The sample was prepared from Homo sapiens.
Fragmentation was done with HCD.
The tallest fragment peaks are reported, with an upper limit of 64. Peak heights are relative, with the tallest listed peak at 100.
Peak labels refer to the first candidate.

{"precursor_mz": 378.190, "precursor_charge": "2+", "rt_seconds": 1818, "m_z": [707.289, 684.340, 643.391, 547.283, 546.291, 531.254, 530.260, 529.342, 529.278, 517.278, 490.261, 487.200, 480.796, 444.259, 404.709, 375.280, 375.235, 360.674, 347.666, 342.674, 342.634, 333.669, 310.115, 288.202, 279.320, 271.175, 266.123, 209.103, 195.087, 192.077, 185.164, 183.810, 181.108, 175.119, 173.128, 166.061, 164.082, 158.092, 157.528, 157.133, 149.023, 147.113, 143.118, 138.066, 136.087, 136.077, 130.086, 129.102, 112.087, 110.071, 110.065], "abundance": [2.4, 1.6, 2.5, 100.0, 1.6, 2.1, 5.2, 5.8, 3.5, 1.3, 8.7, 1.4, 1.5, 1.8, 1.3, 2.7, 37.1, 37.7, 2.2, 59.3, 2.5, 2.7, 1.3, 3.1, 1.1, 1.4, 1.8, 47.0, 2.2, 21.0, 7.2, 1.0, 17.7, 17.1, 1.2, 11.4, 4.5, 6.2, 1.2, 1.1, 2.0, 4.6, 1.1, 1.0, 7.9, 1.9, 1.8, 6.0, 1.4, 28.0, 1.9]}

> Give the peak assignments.
175.119 y1 | 288.202 y2 | 375.235 y3 | 490.261 y4 | 547.283 y5 | 684.340 y6 | 342.674 y6^2 | 209.103 b2 | 266.123 b3 | 158.092 y1-NH3 | 271.175 y2-NH3 | 529.278 y5-H2O | 530.260 y5-NH3 | 333.669 y6-H2O^2 | 181.108 a2 | 195.087 internal-HG | 310.115 internal-HGN[Deamidated] | 110.071 H immonium | 112.087 R-NH3 immonium

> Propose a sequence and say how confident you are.
AHGN[Deamidated]SLR
Probability correct: 90%
Other candidates: -

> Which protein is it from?
Phosphoglycerate mutase 2 (PGAM2, P15259), residues 185 to 191 (shared; other genes: 1).

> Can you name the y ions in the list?
y1, y2, y3, y4, y5 and y6.

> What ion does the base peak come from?
Ion: y5. m/z: 547.283. Corresponds to the last 5 residues (GNSLR), charge 1+.